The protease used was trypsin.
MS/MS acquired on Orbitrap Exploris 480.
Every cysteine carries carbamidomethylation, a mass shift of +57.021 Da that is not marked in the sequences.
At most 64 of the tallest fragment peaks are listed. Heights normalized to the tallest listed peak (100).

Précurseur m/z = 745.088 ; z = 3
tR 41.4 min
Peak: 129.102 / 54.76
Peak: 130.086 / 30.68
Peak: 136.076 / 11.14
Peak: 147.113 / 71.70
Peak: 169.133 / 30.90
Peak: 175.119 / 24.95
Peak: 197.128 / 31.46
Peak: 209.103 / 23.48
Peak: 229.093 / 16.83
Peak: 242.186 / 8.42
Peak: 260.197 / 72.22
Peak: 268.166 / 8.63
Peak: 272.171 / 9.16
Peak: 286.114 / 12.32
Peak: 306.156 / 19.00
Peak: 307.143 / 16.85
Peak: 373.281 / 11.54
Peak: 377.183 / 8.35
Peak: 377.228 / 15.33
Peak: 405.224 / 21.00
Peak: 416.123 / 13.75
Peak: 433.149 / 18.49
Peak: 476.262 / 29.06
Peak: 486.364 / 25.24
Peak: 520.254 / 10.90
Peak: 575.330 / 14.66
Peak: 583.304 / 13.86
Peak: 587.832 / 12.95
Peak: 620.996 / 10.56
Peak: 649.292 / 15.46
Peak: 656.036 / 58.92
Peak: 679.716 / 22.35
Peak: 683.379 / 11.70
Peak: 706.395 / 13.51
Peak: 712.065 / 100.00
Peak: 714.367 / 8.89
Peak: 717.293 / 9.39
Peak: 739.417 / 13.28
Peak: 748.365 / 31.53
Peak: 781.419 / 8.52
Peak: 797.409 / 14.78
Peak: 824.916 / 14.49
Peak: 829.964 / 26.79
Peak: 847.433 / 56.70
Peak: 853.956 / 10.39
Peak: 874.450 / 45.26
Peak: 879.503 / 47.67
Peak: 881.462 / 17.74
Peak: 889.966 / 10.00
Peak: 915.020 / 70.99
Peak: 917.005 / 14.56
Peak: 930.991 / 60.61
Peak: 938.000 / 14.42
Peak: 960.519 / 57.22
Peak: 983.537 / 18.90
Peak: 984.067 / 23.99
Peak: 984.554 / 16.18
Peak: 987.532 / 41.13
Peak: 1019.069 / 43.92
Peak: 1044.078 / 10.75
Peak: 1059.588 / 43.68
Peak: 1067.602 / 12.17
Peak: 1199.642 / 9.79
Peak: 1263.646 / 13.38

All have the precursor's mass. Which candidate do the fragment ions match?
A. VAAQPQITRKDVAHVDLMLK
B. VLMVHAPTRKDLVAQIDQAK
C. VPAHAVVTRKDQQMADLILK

C. b and y ions that find a matching peak: 5 for A, 3 for B and 21 for C.

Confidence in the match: almost certain, 99%
Fragment annotation:
y1-H2O 129.102
y1-NH3 130.086
y1 147.113
a2 169.133
b2 197.128
internal AH 209.103
y2-H2O 242.186
y2 260.197
b3 268.166
internal PAH 306.156
y3 373.281
a4 377.228
b4 405.224
b5 476.262
y4 486.364
b6 575.330
b11++ 587.832
y17+++ 656.036
y18+++ 679.716
y19+++ 712.065
parent-NH3+++ 739.417
b14++ 781.419
y14++ 829.964
b16++ 874.450
y15++ 879.503
y16++ 915.020
b17++ 930.991
b18++ 987.532
y18++ 1019.069
b19++ 1044.078
y9 1059.588
y19++ 1067.602